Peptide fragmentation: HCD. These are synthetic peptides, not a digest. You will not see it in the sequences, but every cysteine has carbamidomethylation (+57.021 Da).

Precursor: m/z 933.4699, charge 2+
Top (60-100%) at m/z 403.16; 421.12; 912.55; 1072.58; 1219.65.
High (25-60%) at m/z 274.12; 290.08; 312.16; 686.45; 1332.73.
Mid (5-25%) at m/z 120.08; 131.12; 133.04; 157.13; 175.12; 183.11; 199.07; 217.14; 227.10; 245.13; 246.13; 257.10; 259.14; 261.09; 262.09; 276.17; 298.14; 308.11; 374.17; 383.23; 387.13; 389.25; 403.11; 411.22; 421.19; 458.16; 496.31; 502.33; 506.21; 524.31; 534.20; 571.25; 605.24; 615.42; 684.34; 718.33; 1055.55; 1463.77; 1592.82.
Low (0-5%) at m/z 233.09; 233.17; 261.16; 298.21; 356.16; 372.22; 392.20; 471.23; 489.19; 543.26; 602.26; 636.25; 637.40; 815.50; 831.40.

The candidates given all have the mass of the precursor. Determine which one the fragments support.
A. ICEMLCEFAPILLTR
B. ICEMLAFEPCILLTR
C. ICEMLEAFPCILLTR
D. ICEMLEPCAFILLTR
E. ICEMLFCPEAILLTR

E fits best. The number of matched b and y ions is 12 for A, 13 for B, 12 for C, 12 for D and 16 for E.

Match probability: 99%
Assigned peaks:
175.12: y1
276.17: y2
389.25: y3
502.33: y4
615.42: y5
686.45: y6
815.50: y7
912.55: y8
1072.58: y9
1219.65: y10
1332.73: y11
1463.77: y12
1592.82: y13
274.12: b2
403.16: b3
534.20: b4
259.14: y2-NH3
372.22: y3-NH3
1055.55: y9-NH3
246.13: a2
506.21: a4
217.14: int. ML-CO
227.10: int. PE
233.09: int. EM-CO
233.17: int. LF-CO
245.13: int. ML
261.09: int. EM
261.16: int. LF
262.09: int. CE-CO
290.08: int. CE
298.14: int. PEA
298.21: int. AIL
308.11: int. FC
356.16: int. EML-H2O
374.17: int. EML
387.13: int. CPE
392.20: int. MLF
403.11: int. CEM-H2O
411.22: int. PEAI
421.12: int. CEM
421.19: int. LFC
524.31: int. PEAIL
637.40: int. PEAILL
120.08: F immonium
133.04: C(cam) immonium